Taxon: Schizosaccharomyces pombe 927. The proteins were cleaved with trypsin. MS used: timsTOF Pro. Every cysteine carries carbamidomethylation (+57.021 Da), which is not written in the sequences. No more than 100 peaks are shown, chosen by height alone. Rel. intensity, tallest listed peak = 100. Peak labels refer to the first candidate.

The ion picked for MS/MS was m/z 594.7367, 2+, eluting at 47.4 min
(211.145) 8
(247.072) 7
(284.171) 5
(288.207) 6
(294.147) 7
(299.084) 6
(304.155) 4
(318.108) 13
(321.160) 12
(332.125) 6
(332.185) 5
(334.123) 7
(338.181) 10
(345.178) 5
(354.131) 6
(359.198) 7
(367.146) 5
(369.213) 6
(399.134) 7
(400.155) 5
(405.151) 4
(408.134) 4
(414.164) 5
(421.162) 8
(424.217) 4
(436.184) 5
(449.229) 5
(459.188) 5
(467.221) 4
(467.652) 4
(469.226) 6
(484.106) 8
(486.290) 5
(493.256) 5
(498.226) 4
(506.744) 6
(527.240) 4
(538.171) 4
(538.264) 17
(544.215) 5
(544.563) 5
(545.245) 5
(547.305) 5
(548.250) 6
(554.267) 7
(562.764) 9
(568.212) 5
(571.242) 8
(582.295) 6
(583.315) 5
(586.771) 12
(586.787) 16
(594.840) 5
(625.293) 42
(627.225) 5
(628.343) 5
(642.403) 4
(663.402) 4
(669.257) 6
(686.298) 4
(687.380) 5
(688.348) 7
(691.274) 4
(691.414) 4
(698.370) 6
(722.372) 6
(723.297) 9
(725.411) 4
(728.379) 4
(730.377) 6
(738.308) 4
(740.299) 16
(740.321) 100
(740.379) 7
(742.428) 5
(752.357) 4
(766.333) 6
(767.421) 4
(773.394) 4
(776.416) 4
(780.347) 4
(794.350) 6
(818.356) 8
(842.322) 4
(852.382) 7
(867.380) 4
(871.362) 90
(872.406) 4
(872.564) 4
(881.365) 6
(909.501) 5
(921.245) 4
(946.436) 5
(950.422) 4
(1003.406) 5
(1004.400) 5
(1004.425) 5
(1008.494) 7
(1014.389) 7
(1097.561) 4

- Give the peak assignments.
  338.181 (y2), 467.221 (y3), 538.264 (y4), 625.293 (y5), 740.321 (y6), 871.362 (y7), 436.184 (y7^2), 318.108 (b3), 321.160 (y2-NH3), 723.297 (y6-NH3), 334.123 (int. AMM)

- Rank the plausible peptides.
  DAMMDSAEYR - 99%